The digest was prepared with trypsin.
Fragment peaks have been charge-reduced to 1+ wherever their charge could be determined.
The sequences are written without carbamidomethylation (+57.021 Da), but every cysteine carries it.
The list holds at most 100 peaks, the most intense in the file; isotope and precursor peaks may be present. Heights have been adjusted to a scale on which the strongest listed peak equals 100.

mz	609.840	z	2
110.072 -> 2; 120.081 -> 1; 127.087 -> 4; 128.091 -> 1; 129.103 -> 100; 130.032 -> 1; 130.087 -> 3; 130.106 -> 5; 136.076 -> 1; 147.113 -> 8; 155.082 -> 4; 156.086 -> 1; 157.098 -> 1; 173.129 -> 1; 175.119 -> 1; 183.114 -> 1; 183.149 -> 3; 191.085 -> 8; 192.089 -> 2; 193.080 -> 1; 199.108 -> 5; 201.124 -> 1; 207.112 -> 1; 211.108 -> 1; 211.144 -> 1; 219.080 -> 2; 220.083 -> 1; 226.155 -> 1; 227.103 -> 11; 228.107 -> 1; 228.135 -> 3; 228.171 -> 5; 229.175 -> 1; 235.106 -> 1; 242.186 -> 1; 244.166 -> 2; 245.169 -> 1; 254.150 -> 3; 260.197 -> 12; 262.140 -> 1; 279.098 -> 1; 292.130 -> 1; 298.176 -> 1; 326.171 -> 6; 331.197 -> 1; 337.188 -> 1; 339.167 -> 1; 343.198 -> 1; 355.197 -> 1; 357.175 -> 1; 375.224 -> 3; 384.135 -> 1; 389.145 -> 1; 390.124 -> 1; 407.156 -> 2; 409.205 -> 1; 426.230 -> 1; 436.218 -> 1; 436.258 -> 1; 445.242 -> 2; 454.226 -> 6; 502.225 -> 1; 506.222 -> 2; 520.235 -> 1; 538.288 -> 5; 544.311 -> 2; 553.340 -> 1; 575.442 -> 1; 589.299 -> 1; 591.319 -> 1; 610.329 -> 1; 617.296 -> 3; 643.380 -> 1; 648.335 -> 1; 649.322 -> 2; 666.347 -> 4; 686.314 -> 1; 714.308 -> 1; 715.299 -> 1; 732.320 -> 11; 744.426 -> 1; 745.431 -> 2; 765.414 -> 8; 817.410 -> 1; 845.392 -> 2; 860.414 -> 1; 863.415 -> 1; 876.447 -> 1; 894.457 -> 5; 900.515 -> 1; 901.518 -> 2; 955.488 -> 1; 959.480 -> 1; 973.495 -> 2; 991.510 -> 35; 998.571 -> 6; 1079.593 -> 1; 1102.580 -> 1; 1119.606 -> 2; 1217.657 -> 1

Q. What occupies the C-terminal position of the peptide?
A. K, that is, lysine.

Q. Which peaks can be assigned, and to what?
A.
* 147.113 = y1
* 260.197 = y2
* 375.224 = y3
* 538.288 = y4
* 666.347 = y5
* 765.414 = y6
* 894.457 = y7
* 991.510 = y8
* 1119.606 = y9
* 228.171 = b2
* 553.340 = b5
* 959.480 = b8
* 129.103 = y1-H2O
* 130.087 = y1-NH3
* 242.186 = y2-H2O
* 648.335 = y5-H2O
* 649.322 = y5-NH3
* 876.447 = y7-H2O
* 973.495 = y8-H2O
* 1102.580 = y9-NH3
* 211.144 = b2-NH3
* 436.258 = b4-H2O
* 326.171 = PEV internal
* 337.188 = KPE-H2O internal
* 339.167 = EVQ-H2O internal
* 355.197 = KPE internal
* 357.175 = EVQ internal
* 407.156 = QYD internal
* 454.226 = PEVQ internal
* 506.222 = VQYD internal
* 617.296 = PEVQY internal
* 732.320 = PEVQYD internal
* 136.076 = imm Y
* 130.106 = y1-H2O M+1
* 229.175 = b2 M+1

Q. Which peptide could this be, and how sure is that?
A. VKPEVQYDLK
Estimated confidence: 99%

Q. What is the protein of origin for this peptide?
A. Muscle-specific protein 300 kDa isoform X1 (LOC118265080, A0A9R0F4L3, Spodoptera frugiperda), residues 13840 to 13849; the same sequence is also encoded elsewhere (other genes: 1).

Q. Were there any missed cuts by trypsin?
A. Count: 0.

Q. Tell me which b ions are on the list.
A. b2, b5 and b8.

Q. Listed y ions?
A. y1, y2, y3, y4, y5, y6, y7, y8 and y9.